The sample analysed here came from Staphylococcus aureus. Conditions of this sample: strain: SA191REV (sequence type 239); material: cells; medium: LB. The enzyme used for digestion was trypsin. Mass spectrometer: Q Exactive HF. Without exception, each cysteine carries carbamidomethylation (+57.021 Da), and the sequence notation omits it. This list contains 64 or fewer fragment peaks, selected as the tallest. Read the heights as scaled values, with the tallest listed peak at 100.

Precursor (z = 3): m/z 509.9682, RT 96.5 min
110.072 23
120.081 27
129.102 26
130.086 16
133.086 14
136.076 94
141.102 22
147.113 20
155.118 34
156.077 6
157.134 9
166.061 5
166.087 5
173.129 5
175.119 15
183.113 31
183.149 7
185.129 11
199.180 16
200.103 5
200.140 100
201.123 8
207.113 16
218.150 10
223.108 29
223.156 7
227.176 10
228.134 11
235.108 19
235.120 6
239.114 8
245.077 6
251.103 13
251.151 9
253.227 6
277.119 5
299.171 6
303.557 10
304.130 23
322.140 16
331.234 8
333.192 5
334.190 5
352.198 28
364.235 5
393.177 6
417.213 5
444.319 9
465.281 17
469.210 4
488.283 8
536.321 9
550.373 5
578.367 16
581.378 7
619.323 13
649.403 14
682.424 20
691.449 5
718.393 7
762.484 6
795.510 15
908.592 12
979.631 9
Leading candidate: NIASYALLTHLIAK (confidence 99%)
Mods: none; Precursor mass error: +0.5 ppm; Matched intensity: 52%; Cleavages seen: 11 of 13; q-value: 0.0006; Source protein: Thymidylate synthase (thyA, P67046); Peptide ends: one end was not made by the enzyme; Residues the ladder does not order: N1-I2, S4-Y5
Peak labels: 110.072 -> immonium H, 129.102 -> y1-H2O, 130.086 -> y1-NH3, 136.076 -> immonium Y, 147.113 -> y1, 200.140 -> a2, 201.123 -> y2-NH3, 218.150 -> y2, 228.134 -> b2, 299.171 -> b3, 304.130 -> internal-ASY-H2O, 322.140 -> internal-ASY, 331.234 -> y3, 334.190 -> internal-LTH-H2O, 352.198 -> internal-LTH, 364.235 -> internal-HLI, 393.177 -> internal-ASYA, 444.319 -> y4, 465.281 -> internal-LLTH, 581.378 -> y5, 682.424 -> y6, 795.510 -> y7, 908.592 -> y8, 979.631 -> y9